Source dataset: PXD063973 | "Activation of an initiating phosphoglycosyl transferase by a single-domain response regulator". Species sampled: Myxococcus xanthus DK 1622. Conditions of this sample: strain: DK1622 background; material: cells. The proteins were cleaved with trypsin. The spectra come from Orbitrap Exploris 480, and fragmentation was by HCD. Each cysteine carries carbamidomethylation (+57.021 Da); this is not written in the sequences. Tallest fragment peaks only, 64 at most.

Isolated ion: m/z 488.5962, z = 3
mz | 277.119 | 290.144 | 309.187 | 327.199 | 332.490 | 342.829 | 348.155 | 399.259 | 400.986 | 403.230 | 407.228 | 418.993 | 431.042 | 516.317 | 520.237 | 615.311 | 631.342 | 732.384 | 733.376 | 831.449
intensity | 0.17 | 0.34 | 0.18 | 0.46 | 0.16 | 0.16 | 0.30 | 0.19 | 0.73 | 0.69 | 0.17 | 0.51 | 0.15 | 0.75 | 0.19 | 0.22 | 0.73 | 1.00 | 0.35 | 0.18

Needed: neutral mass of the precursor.
The calculation (m/z − 1.00728) × 3 returns 1462.767 Da.

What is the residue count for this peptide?
The peptide is 13 residues long.

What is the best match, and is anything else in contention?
{"ATFEALVTDLIDR": "99%"}

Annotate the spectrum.
277.119: FE internal | 290.144: y_2 | 348.155: FEA internal | 403.230: y_3 | 407.228: y_7-H2O++ | 516.317: y_4 | 520.237: b_5 | 615.311: b_6-H2O | 631.342: y_5 | 732.384: b_7 | 831.449: y_7

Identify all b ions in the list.
b5 and b7.

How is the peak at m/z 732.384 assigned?
The identity of the m/z 732.384 peak is b_7: the first 7 residues (ATFEALV), charge 1+.